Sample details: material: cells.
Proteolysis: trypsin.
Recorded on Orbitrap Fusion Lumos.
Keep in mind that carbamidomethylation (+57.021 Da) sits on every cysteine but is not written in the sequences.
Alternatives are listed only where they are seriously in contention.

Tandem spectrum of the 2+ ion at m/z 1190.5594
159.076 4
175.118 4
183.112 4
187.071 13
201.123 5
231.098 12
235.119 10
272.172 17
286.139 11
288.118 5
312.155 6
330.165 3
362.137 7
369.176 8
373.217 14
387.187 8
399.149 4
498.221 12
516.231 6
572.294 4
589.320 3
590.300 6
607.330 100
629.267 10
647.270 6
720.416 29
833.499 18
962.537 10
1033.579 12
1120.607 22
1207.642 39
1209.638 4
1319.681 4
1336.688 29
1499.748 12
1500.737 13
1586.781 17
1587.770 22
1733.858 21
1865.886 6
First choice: GEVTEMFSYESSAEILPHTPR (0.99)
Elemental formula: C104H158N26O36S; Theoretical neutral mass: 2379.1053 Da; Error: -0.4 ppm; Cleavages seen: 18 of 20; Order not fixed by the main ion series: G1-E2, P17-H18
Fragment assignments: 159.076 is a2 | 175.118 is y1 | 183.112 is int(VT-H2O) | 187.071 is b2 | 201.123 is int(VT) | 231.098 is int(TE) | 235.119 is int(PH) | 272.172 is y2 | 286.139 is b3 | 288.118 is int(SAE) | 312.155 is int(EVT-H2O) | 330.165 is int(EVT) | 362.137 is int(TEM) | 369.176 is b4-H2O | 373.217 is y3 | 387.187 is b4 | 498.221 is b5-H2O | 516.231 is b5 | 589.320 is y5-H2O | 590.300 is y5-NH3 | 607.330 is y5 | 647.270 is b6 | 720.416 is y6 | 833.499 is y7 | 962.537 is y8 | 1033.579 is y9 | 1120.607 is y10 | 1207.642 is y11 | 1336.688 is y12 | 1499.748 is y13 | 1586.781 is y14 | 1733.858 is y15